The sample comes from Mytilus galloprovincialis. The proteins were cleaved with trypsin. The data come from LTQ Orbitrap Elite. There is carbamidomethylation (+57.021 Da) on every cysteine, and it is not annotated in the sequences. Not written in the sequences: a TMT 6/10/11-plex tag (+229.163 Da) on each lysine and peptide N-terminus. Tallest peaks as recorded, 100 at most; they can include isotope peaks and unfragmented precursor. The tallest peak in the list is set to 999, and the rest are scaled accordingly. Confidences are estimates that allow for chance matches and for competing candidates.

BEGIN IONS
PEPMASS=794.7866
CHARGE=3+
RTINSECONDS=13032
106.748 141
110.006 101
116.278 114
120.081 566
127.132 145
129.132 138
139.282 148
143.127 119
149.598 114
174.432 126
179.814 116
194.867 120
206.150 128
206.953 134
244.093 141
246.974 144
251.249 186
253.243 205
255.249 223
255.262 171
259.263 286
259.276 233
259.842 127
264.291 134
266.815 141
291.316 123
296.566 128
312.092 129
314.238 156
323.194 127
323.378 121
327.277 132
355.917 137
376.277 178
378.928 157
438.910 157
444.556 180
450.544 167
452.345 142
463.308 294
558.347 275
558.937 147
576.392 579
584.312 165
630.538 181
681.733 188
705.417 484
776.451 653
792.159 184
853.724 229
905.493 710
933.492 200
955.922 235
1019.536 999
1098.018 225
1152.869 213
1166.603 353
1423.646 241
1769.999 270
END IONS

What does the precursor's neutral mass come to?
2381.338 Da, i.e. (m/z − 1.00728) × 3.

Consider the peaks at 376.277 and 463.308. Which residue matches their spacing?
The two peaks differ by 87.031; this matches serine (S), residue mass 87.032.

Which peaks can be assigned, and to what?
120.081 is imm. F, 127.132 is reporter ion, 129.132 is reporter ion, 376.277 is y1, 463.308 is y2, 558.347 is b3, 576.392 is y3, 705.417 is b4, 776.451 is b5, 905.493 is b6, 1019.536 is b7, 1166.603 is b8

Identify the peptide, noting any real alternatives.
1) QLSFAENFALSGAAAVISK (99%)

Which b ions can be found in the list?
b3, b4, b5, b6, b7 and b8.

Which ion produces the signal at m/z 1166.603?
The signal at m/z 1166.603 is annotated b8: the first 8 residues (QLSFAENF), charge 1+.

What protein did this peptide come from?
ADP/ATP translocase (MGAL_10B012675, A0A8B6GV47), residues 4 to 22.